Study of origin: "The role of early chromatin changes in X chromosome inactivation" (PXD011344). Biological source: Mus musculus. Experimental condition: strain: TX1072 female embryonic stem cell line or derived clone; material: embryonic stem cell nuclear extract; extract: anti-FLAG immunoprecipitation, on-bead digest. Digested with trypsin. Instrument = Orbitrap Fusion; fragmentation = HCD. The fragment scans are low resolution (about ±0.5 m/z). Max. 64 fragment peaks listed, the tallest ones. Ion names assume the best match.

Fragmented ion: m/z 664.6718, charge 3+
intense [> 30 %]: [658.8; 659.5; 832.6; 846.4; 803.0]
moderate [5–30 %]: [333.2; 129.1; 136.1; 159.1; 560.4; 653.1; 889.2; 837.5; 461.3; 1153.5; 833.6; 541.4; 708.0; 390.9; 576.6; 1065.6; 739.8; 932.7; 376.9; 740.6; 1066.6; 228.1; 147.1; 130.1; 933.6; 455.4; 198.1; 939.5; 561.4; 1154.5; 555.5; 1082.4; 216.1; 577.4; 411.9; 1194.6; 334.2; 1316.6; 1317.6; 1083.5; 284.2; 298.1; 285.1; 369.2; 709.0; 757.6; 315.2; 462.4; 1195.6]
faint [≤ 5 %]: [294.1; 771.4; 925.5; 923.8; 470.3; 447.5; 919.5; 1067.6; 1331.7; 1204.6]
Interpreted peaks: parent-H2O+++ 658.8 | y5 659.5 | y14++ 832.6 | y2 333.2 | y1-H2O 129.1 | Y immonium 136.1 | W immonium 159.1 | y4 560.4 | y15++ 889.2 | y3 461.3 | b11-NH3 1153.5 | b10-H2O++ 541.4 | b13-H2O++ 708.0 | y9 1065.6 | y12++ 739.8 | y16++ 932.7 | y9 iso1 1066.6 | y1 147.1 | b8-H2O++ 455.4 | b2-H2O 198.1 | y4 iso1 561.4 | b11-NH3 iso1 1154.5 | b10-NH3 1082.4 | b2 216.1 | y6++ 411.9 | y10 1194.6 | b12-NH3 1316.6 | b12-NH3 iso1 1317.6 | b4-NH3 369.2 | y2-H2O 315.2 | y3 iso1 462.4 | y10 iso1 1195.6 | y11 1331.7
Putative peptide: QSIGQFHEGDAYVVKWK, confident
Modifications: none
Calculated mass: 1990.9901 Da
Error: +1.7 ppm
Backbone bonds with an ion: 13 of 16
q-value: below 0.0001
Protein's organism: Mus musculus
Measured neutral mass: 1990.994 Da
Residues the ladder does not order: G4-Q5, G9-A11